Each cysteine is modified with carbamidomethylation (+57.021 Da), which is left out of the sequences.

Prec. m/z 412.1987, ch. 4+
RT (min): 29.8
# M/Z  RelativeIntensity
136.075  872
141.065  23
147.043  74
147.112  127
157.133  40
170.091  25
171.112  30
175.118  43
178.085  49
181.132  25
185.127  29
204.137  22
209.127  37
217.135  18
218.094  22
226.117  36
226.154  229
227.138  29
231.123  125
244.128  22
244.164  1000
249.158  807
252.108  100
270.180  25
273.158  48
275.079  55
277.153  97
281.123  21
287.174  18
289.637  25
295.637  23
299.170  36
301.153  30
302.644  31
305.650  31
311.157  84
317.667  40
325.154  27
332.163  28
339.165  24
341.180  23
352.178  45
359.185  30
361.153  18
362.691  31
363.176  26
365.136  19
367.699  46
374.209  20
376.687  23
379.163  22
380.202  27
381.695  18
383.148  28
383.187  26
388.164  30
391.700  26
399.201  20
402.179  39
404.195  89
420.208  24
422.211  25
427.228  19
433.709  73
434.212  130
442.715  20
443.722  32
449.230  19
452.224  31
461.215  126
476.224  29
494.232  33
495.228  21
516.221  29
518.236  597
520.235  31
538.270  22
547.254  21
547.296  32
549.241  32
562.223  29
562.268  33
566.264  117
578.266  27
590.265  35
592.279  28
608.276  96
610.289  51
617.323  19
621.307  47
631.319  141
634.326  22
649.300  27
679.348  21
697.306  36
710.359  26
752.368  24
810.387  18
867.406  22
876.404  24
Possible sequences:
  YIADK[Acetyl]HNMLGGCPK: 45%
  [Acetyl]-YIADKHNMLGGCPK: 45%
From protein: Glutathione S-transferase class-mu 26 kDa isozyme (P08515); Location: 74-87; Neutral mass: 1644.766 Da
Fragment matches (best match): 244.164 is y2+, 136.075 is imm Y, 249.158 is a2+, 518.236 is y5+, 226.154 is y2-H2O+, 631.319 is y6+, 147.112 is y1+, 461.215 is y4+, 252.108 is int. HN, 277.153 is b2+, 404.195 is y3+, 433.709 is b7-H2O++, 275.079 is int. GGC, 157.133 is int. IA-CO, 494.232 is int. ADK[Acetyl]H, 171.112 is int. LG, 388.164 is int. LGGC, 227.138 is y2-NH3+, 185.127 is int. IA, 383.148 is int. HNM, 422.211 is int. K[Acetyl]HN, 752.368 is b6-H2O+, 876.404 is y8+, 376.687 is b6-H2O++, 442.715 is b7++

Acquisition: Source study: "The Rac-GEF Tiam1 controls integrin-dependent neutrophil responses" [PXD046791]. Derived from Mus musculus. Conditions of this sample: material: neutrophils; treatment: fMLP; bait GST-Rac1-G15A; extract: GST-Rac1-G15A pull-down, high-pH reversed-phase fractions. Proteins were proteolysed with trypsin. The peptide ions were fragmented by HCD; the mass spectrometer was Orbitrap Fusion Lumos.